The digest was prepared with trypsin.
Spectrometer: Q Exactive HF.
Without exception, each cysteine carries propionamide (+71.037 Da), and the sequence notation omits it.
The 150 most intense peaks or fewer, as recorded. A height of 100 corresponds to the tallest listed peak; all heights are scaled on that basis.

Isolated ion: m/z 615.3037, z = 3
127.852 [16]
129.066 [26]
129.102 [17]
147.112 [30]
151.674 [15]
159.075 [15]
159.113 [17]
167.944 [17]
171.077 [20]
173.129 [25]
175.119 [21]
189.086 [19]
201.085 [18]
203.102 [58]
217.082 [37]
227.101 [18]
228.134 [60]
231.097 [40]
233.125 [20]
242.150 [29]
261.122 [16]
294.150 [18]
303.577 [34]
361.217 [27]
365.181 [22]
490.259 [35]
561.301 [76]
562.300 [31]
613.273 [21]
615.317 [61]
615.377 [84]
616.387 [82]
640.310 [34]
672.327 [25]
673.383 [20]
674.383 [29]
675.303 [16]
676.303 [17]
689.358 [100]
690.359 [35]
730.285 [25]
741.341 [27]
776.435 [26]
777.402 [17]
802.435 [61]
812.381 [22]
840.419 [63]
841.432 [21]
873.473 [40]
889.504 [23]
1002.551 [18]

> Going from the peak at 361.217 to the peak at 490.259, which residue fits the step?
The spacing of 129.042 matches glutamate (E), whose residue mass is 129.043.

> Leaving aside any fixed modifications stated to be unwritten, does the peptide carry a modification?
No modifications to list.

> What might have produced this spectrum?
  TEPEGSELQALQAEVSR, probability 0.99

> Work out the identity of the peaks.
175.119 = y1+; 203.102 = a2+; 231.097 = b2+; 361.217 = y3+; 490.259 = y4+; 561.301 = y5+; 562.300 = y5+ isotope; 672.327 = y6-NH3+; 689.358 = y6+; 690.359 = y6+ isotope; 730.285 = b7+; 802.435 = y7+; 873.473 = y8+

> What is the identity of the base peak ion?
At m/z 689.358 the ion is y6+, which denotes the last 6 residues (QAEVSR), charge 1+.

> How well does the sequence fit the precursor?
Error -3.6 ppm vs. calculated m/z 615.3059.

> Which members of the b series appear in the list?
b2 and b7.

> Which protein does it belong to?
Nuclear mitotic apparatus protein 1 (NUMA1, A0ABI0P0E9), residues 1114 to 1130.